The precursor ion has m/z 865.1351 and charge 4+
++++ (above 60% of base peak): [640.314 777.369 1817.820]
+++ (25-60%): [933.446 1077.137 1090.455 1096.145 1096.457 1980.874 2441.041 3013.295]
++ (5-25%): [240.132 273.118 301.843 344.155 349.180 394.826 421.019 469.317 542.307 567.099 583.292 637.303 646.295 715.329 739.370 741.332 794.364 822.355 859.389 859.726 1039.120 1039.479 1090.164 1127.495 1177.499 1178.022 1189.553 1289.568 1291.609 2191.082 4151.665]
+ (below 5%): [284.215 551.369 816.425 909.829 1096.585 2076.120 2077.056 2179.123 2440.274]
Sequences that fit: {"TAGNTGYNTHSTGNTYGSSGTHGTAEGVHGPHSSR": "fairly confident, 90%"}
Molecular formula: C140H209N49O55 | Calculated mass: 3456.5064 Da | Precursor mass error: +1.4 ppm | Matched intensity: 53% | Bond coverage: 11 of 34 | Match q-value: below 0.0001 | Neutral mass: 3456.511 Da | Residues whose order the peaks leave open: T1-N4, G6-T9, S11-T15, G17-H22, G23-V28, P31-H32, S33-R35
Fragment ions: 349.18 -> y3 | 583.29 -> y5 | 640.31 -> y6 | 777.37 -> y7 | 1291.61 -> y13 | 1817.82 -> y19 | 1980.87 -> y20 | 2441.04 -> y25 | 1289.57 -> y26 2+ | 3013.30 -> y30 | 344.16 -> b4 | 637.30 -> y13-H2O 2+ | 273.12 -> int. GNT

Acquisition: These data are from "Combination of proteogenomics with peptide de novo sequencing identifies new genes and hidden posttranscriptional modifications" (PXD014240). Organism of origin: Sordaria macrospora. Experimental condition: strain: R19027 (wild type); genotype: wild type; genome: PRJNA391581; material: mycelium; time: 7 days; medium: BMM liquid medium; method: trypsin digestion, pH 8. enzyme=trypsin.